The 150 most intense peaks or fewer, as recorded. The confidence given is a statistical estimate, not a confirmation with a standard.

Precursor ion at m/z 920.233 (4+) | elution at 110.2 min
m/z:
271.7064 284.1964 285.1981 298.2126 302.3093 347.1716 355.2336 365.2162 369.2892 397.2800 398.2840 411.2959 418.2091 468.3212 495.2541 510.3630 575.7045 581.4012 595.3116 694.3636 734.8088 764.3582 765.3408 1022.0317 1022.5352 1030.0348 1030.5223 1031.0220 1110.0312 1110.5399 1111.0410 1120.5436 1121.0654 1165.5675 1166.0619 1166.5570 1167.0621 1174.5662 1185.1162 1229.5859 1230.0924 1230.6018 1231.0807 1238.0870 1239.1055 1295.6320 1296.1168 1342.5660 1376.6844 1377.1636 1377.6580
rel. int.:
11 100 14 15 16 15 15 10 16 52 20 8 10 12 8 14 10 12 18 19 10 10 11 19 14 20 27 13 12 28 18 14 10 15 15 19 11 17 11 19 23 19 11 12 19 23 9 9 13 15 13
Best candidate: ALVLIAFAQYLQQC(+57.02)PFEDHVK(+57.02)LVNEVTEFAK
Confidence in the match: less likely
Competing matches: ALVLIAFAQYLQQC(+57.02)PFEDH(+57.02)VKLVNEVTEFAK, less likely
The doubt is over which residue is modified.
Peaks accounted for (best match): 284.1964 = b3; 285.1981 = b3 isotope; 298.2126 = int LIA; 347.1716 = int FAQ; 365.2162 = y3; 397.2800 = b4; 398.2840 = b4 isotope; 418.2091 = int AFAQ; 510.3630 = b5; 581.4012 = b6; 595.3116 = y5; 694.3636 = y6; 1030.0348 = y17^2+; 1110.0312 = y18^2+; 1110.5399 = y18^2+ isotope; 1111.0410 = y18^2+ 2nd isotope; 1165.5675 = y19-NH3^2+; 1166.0619 = y19-NH3^2+ isotope; 1166.5570 = y19-NH3^2+ 2nd isotope; 1167.0621 = y19-NH3^2+ 3rd isotope; 1229.5859 = y20-NH3^2+; 1230.0924 = y20-NH3^2+ isotope; 1230.6018 = y20-NH3^2+ 2nd isotope; 1238.0870 = y20^2+

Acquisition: Derived from Homo sapiens. Recorded for this sample: material: wound fluid; clinical group: fingertip amputation wound; treatment: silicone finger cap. Protease: trypsin. Spectrometer: Q Exactive HF.